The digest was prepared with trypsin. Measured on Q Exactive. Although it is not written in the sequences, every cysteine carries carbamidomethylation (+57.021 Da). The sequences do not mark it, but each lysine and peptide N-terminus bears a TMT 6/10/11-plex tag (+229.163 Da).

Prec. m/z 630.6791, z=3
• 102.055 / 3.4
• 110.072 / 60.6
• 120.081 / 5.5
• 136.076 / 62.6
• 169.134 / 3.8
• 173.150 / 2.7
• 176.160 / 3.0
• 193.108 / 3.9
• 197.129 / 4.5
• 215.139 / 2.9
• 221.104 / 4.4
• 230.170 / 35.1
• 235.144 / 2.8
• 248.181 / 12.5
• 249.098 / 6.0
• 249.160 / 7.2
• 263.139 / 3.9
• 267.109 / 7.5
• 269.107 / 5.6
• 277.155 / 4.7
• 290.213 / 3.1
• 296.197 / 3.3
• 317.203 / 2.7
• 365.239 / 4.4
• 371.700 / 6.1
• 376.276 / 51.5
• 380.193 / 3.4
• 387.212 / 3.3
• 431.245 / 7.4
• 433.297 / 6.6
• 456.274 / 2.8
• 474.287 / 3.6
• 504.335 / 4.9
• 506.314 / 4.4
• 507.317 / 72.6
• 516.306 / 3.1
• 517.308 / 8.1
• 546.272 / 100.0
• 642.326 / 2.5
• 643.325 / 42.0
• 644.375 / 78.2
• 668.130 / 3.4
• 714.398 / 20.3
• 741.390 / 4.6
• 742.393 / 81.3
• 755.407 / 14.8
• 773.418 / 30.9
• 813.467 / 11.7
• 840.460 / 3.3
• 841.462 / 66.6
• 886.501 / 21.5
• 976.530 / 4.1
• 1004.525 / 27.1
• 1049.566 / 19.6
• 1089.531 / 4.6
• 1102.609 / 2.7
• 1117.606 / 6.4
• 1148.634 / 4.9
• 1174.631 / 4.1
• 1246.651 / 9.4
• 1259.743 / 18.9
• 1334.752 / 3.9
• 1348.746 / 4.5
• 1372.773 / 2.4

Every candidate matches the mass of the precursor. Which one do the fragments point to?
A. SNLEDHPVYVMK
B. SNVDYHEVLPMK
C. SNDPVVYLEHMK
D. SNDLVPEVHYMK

Answer: C

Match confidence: 0.99
Labelled peaks:
y1+ 376.28
y2+ 507.32
y3+ 644.38
y4+ 773.42
y4++ 387.21
y5+ 886.50
y6+ 1049.57
y7+ 1148.63
b1+ 317.20
b2+ 431.25
b3+ 546.27
b4+ 643.33
b5+ 742.39
b6+ 841.46
b7+ 1004.53
b8+ 1117.61
b9+ 1246.65
y4-H2O+ 755.41
a5+ 714.40
a6+ 813.47
a7+ 976.53
internal PV-CO 169.13
internal PV 197.13
internal VY-CO 235.14
internal EH-H2O 249.10
internal YL-CO 249.16
internal VY 263.14
internal EH 267.11
internal HM 269.11
internal YL 277.16
internal PVV 296.20
internal LEH 380.19
E immonium 102.06
H immonium 110.07
Y immonium 136.08
whole tag 230.17